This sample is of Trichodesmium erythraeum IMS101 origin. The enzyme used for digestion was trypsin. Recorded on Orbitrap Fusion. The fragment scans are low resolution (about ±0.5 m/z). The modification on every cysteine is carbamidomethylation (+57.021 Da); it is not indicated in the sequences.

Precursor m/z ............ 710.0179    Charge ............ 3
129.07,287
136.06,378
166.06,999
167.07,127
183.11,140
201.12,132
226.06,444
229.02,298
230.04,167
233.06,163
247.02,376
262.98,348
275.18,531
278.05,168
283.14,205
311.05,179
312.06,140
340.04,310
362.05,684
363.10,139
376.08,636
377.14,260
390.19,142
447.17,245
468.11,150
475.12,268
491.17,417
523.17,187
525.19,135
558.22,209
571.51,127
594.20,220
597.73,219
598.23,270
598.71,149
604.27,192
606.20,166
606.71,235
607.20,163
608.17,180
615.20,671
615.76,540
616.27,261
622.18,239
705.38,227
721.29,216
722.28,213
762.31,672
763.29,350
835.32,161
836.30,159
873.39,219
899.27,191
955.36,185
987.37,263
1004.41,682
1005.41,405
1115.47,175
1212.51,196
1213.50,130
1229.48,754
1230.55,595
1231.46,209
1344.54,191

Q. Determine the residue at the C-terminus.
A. Lysine, K.

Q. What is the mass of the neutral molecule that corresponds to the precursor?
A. It comes to 2127.032 Da, via (m/z − 1.00728) × 3.

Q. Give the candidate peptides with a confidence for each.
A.
- VM[Oxidation]DLFYNPQNQGTITDKK (0.99)

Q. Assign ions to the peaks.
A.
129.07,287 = unknown
136.06,378 = immonium Y
166.06,999 = unknown
167.07,127 = unknown
183.11,140 = unknown
201.12,132 = unknown
226.06,444 = unknown
229.02,298 = b2-H2O+
230.04,167 = unknown
233.06,163 = unknown
247.02,376 = b2+
262.98,348 = unknown
275.18,531 = y2+
278.05,168 = unknown
283.14,205 = unknown
311.05,179 = unknown
312.06,140 = unknown
340.04,310 = unknown
362.05,684 = b3+
363.10,139 = b3+ isotope
376.08,636 = unknown
377.14,260 = unknown
390.19,142 = y3+
447.17,245 = a4+
468.11,150 = unknown
475.12,268 = b4+
491.17,417 = y4+
523.17,187 = unknown
525.19,135 = unknown
558.22,209 = unknown
571.51,127 = unknown
594.20,220 = a5+
597.73,219 = unknown
598.23,270 = unknown
598.71,149 = unknown
604.27,192 = y5+
606.20,166 = y11-H2O++
606.71,235 = unknown
607.20,163 = unknown
608.17,180 = unknown
615.20,671 = y11++
615.76,540 = unknown
616.27,261 = unknown
622.18,239 = b5+
705.38,227 = y6+
721.29,216 = unknown
722.28,213 = unknown
762.31,672 = y7+
763.29,350 = y7+ isotope
835.32,161 = unknown
836.30,159 = unknown
873.39,219 = y8-NH3+
899.27,191 = b7+
955.36,185 = unknown
987.37,263 = y9-NH3+
1004.41,682 = y9+
1005.41,405 = y9+ isotope
1115.47,175 = y10-NH3+
1212.51,196 = y11-NH3+
1213.50,130 = y11-NH3+ isotope
1229.48,754 = y11+
1230.55,595 = y11+ isotope
1231.46,209 = unknown
1344.54,191 = unknown